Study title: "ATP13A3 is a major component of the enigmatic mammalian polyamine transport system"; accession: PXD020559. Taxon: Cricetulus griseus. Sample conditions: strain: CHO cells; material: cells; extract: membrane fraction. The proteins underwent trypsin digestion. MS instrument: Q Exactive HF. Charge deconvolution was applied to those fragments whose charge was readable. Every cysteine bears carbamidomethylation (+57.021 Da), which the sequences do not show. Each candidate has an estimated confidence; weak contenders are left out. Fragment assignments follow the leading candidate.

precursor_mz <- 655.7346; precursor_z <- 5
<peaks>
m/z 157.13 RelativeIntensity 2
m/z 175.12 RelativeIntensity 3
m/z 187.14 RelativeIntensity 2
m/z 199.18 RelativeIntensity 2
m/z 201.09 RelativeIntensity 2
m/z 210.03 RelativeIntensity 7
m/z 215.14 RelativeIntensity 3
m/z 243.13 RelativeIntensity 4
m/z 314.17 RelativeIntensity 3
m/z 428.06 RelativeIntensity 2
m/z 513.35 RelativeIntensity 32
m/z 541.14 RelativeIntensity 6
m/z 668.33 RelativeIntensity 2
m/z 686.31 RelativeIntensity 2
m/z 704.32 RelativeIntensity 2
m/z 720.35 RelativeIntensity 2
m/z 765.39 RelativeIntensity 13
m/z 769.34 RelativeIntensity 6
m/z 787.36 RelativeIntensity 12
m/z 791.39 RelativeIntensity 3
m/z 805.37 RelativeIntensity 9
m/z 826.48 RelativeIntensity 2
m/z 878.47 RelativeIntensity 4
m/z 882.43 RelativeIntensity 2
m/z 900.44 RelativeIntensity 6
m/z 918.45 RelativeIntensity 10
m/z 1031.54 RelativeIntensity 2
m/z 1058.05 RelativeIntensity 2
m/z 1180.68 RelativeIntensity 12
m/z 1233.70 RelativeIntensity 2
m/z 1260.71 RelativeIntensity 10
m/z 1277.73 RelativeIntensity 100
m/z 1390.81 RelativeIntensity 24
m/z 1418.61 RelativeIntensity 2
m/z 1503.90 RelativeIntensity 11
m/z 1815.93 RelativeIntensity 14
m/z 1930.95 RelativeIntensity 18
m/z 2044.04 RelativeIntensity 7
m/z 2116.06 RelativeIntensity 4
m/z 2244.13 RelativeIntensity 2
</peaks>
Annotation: y9 918.45; y10 +L 1031.54; b17 1930.95; b18 +L 2044.04; b20 +EA 2244.13; y9-H2O 900.44
Peptide candidates:
1. TM(ox)LDEEDVKVAVDVLKELEALMPSAAGQEK [uncertain]
Observed mass: 3273.637 Da